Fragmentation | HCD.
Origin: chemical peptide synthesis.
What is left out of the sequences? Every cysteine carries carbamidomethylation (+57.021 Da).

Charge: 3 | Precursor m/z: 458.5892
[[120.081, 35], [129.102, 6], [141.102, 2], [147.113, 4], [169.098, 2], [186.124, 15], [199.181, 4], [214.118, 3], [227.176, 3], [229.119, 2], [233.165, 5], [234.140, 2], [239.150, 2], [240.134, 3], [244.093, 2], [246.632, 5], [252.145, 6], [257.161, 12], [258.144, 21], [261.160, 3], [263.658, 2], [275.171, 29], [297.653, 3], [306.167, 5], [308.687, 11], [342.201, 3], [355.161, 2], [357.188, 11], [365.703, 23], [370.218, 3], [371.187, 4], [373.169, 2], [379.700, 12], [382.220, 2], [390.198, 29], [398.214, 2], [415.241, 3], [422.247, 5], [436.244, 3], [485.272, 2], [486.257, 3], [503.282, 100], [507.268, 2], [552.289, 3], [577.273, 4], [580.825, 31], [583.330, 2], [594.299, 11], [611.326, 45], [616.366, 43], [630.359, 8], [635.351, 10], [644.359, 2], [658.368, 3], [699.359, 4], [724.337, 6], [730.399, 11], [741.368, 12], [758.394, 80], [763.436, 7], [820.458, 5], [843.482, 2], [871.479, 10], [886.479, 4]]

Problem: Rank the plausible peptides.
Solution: NVRSPGFILDQK
Confidence in the match: 0.99
Alternative assignments: -

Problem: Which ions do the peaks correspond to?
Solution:
* 120.081 = Imm-F
* 129.102 = y1-H2O
* 147.113 = y1
* 186.124 = a2
* 199.181 = IL-CO internal
* 214.118 = b2
* 227.176 = IL internal
* 229.119 = LD internal
* 233.165 = FI-CO internal
* 244.093 = DQ internal
* 252.145 = y4²⁺
* 257.161 = y2-H2O
* 258.144 = y2-NH3
* 261.160 = FI internal
* 275.171 = y2
* 297.653 = b6-NH3²⁺
* 306.167 = b6²⁺
* 308.687 = y5²⁺
* 342.201 = ILD internal
* 370.218 = b3
* 371.187 = b7-NH3²⁺
* 373.169 = y3-NH3
* 379.700 = b7²⁺
* 382.220 = y6²⁺
* 390.198 = y3
* 398.214 = RSPG internal
* 436.244 = b8²⁺
* 485.272 = y4-H2O
* 486.257 = y4-NH3
* 503.282 = y4
* 580.825 = y10²⁺
* 583.330 = a6
* 594.299 = b6-NH3
* 611.326 = b6
* 616.366 = y5
* 630.359 = y11²⁺
* 730.399 = a7
* 741.368 = b7-NH3
* 758.394 = b7
* 763.436 = y6
* 820.458 = y7
* 843.482 = a8
* 871.479 = b8